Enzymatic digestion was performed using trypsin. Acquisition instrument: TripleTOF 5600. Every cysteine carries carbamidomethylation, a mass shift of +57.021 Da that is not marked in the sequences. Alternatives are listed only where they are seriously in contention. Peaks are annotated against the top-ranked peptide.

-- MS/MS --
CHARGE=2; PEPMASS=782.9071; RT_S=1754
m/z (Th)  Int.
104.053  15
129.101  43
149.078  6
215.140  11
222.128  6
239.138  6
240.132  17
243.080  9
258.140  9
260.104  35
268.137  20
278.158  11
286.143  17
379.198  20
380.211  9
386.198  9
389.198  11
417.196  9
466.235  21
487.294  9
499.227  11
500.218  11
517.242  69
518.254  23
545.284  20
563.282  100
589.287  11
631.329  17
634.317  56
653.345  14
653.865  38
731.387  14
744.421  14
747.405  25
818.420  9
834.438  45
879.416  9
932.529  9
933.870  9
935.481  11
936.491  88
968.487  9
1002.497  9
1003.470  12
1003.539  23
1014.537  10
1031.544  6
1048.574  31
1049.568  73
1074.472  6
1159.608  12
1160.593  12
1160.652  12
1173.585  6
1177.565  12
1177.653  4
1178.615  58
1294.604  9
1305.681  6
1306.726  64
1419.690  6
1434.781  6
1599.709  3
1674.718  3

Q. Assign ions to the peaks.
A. 278.158 = y2, 379.198 = y3, 466.235 = y4, 563.282 = y5, 634.317 = y6, 747.405 = y7, 834.438 = y8, 935.481 = y9, 1048.574 = y10, 653.345 = y12(2+), 260.104 = b2, 517.242 = b4, 731.387 = b6, 818.420 = b7, 129.101 = y1-H2O, 545.284 = y5-H2O, 1031.544 = y10-NH3, 1159.608 = y11-H2O, 1160.593 = y11-NH3, 243.080 = b2-NH3, 499.227 = b4-H2O, 500.218 = b4-NH3, 215.140 = internal IT, 104.053 = imm. M

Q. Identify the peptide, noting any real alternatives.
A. MQKEITSLAPSTMK
Match confidence: confident